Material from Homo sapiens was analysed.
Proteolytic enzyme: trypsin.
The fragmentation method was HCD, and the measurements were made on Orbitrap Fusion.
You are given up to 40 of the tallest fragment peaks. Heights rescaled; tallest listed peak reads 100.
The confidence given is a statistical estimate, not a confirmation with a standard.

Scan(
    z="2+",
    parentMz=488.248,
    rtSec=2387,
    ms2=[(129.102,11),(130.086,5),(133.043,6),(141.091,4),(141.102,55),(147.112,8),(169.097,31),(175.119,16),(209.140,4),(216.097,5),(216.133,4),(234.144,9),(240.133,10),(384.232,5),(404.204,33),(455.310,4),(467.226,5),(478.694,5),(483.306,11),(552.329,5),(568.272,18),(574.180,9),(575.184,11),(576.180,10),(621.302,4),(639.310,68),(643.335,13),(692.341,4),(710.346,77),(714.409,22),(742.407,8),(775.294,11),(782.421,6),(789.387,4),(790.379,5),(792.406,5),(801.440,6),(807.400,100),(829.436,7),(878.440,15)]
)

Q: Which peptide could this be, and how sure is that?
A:
1) PAPAATYER - 99%

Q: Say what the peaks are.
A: 807.40 [y7], 710.35 [y6], 639.31 [y5], 141.10 [a2], 404.20 [y7++], 169.10 [b2], 568.27 [y4], 175.12 [y1], 878.44 [y8], 240.13 [int APA], 790.38 [y7-NH3], 467.23 [y3], 621.30 [y5-H2O], 692.34 [y6-H2O], 789.39 [y7-H2O]

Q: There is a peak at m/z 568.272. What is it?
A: The identity of the m/z 568.272 peak is y4: the last 4 residues (TYER), charge 1+.

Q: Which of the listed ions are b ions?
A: b2.

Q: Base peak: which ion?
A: At m/z 807.400: y7, corresponding to the last 7 residues (PAATYER), charge 1+.

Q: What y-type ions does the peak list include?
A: y1, y3, y4, y5, y6, y7 and y8.